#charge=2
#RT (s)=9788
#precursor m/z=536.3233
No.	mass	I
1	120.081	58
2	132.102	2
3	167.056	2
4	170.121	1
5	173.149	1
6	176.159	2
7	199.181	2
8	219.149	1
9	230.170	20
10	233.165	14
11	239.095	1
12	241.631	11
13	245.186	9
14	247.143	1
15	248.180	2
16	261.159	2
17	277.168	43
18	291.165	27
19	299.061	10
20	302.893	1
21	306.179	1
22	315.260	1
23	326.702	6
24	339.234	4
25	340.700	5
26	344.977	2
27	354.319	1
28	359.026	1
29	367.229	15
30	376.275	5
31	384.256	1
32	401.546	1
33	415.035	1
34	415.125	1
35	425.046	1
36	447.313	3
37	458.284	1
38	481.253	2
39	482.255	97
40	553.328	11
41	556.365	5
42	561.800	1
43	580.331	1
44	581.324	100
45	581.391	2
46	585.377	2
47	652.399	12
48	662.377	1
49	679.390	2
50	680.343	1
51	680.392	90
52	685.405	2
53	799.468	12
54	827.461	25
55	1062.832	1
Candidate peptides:
* [TMT6plex]-HDVVFLI, probability 90%
* [TMT6plex]-HDVVFLL, probability 10%
Explained intensity: 76% | Measured neutral mass: 1070.632 Da | Peptide ends: one end was not made by the enzyme
Assignments for the first candidate: 120.081 imm(F) | 132.102 y(1) | 219.149 VF-28 internal | 230.170 intact tag | 233.165 FL-28 internal | 245.186 y(2) | 247.143 VF internal | 261.159 FL internal | 339.234 a(1) | 340.700 b(4)^2 | 367.229 b(1) | 482.255 b(2) | 553.328 a(3) | 581.324 b(3) | 652.399 a(4) | 662.377 b(4)-18 | 680.392 b(4) | 799.468 a(5) | 827.461 b(5)

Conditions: This sample is of Homo sapiens origin. Conditions of this sample: material: lung tissue; clinical group: never-smoker lung adenocarcinoma without EGFR or ALK alteration; extract: tryptic peptides, high-pH reversed-phase fraction, global proteome; fraction: 21. The sample was digested using trypsin. Spectra were acquired by HCD fragmentation; the instrument was Q Exactive.